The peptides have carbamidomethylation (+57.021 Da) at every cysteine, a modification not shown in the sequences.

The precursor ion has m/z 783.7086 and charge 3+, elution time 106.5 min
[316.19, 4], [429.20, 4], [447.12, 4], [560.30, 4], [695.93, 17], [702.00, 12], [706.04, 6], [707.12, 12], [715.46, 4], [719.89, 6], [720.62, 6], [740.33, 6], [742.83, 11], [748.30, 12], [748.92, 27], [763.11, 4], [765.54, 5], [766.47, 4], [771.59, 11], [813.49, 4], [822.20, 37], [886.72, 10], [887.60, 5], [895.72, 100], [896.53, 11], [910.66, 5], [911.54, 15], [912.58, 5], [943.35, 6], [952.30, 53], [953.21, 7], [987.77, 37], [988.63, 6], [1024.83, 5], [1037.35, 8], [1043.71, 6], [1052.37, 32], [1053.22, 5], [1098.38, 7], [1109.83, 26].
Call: MDEALFTEHLNHPVSYYFK[+8.0142] [very high, 99%]
Molecular formula: C103[13C]6H153N23[15N]2O31S | Calculated mass: 2348.1027 Da | Backbone bonds with an ion: 9 of 18 | Protein match: Amidohydrolase family protein (NWMN_2479, A0A0H3KJ04) | Taxon: Staphylococcus aureus | Order taken from the database: E8-H12, P13-V14, S15-K19
Fragment matches: [(895.72, "y14^2+"), (952.30, "y15^2+"), (987.77, "y16^2+"), (822.20, "y13^2+"), (1052.37, "y17^2+"), (1109.83, "y18^2+"), (695.93, "y17-18^3+"), (911.54, "y7"), (702.00, "y17^3+"), (707.12, "y11^2+ or b6"), (771.59, "y12^2+"), (886.72, "y14-18^2+"), (719.89, "b12^2+"), (912.58, "y7 13C"), (447.12, "b4"), (715.46, "y5"), (560.30, "b5"), (429.20, "b4-18")]

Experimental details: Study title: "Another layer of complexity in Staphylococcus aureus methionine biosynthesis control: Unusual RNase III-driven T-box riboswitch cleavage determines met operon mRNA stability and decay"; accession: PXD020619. The specimen is from Staphylococcus aureus subsp. aureus str. Newman. The protease here was trypsin. Fragmentation | CID. Low-resolution MS/MS; allow 0.5 m/z on fragment masses.